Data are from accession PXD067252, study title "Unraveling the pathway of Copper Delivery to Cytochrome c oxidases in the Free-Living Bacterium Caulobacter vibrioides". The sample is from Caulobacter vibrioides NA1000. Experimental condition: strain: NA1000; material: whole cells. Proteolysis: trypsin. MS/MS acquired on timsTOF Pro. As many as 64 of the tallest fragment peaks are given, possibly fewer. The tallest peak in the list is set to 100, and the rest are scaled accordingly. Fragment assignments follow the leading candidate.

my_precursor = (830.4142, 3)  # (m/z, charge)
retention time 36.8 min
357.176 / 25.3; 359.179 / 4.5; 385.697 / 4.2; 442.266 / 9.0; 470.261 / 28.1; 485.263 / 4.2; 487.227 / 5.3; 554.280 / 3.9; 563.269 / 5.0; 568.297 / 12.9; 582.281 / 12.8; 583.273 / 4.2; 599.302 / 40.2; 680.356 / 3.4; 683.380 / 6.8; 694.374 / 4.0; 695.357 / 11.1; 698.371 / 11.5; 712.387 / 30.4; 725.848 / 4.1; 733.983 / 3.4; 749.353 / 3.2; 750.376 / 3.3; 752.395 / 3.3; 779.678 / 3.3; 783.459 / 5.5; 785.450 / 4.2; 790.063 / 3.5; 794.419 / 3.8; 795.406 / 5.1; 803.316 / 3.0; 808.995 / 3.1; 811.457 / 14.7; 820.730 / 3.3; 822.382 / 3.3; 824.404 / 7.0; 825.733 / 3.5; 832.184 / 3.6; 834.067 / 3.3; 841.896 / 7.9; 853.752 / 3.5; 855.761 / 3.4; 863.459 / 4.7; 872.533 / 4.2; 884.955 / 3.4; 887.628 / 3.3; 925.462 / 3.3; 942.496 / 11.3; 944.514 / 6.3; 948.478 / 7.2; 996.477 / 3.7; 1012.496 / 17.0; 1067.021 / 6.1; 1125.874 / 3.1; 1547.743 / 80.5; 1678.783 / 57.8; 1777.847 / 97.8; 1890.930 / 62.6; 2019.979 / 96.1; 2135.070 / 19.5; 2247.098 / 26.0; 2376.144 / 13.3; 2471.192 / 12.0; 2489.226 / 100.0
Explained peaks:
- y10++, 568.297
- y13++, 725.848
- y14, 1547.743
- y15, 1678.783
- y16, 1777.847
- y17, 1890.930
- y18, 2019.979
- y19++, 1067.021
- y20, 2247.098
- y21, 2376.144
- b3, 357.176
- b4, 470.261
- b5, 599.302
- b6, 712.387
- b7, 811.457
- b8, 942.496
- b5-NH3, 582.281
- b6-H2O, 694.374
- b6-NH3, 695.357
- b7-NH3, 794.419
- b8-NH3, 925.462
- a4, 442.266
- a7, 783.459
- prec-H2O+++, 824.404
- prec, 2489.226
Peptide: IENLEIVMPAEDVPGGERPMHR
Probability correct: 90%
Could also be: nothing close
Formula: C106H173N31O34S2 | Mass error: +0.2 ppm | Matched intensity: 79% | Cleavages seen: 10 of 21 | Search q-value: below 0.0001 | Taxon: Caulobacter vibrioides | Neutral mass: 2488.221 Da